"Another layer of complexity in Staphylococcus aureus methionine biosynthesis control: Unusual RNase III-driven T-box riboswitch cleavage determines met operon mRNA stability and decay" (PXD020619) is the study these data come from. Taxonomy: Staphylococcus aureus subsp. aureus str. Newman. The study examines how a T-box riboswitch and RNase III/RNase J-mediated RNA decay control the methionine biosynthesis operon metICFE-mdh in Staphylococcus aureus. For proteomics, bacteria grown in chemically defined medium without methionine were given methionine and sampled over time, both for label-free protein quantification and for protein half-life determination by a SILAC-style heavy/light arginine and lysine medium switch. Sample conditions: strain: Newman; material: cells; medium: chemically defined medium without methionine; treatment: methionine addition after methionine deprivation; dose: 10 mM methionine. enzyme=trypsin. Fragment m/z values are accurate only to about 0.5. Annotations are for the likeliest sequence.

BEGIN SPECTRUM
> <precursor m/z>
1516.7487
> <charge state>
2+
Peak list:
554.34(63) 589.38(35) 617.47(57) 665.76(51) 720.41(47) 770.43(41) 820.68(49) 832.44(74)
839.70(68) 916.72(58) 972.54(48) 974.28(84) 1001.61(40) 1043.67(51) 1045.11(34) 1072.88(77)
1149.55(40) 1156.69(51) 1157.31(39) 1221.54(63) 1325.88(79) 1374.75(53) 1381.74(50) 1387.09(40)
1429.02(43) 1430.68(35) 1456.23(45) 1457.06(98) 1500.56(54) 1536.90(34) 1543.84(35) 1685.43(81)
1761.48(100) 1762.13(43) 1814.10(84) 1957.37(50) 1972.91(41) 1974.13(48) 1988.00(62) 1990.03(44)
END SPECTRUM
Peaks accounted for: 972.54 y9, 1043.67 y10, 1156.69 y11, 1990.03 b19
Putative peptide: NAQNGMSTSLSEEDIAEVIAGWTGIPLTK [low, 60%]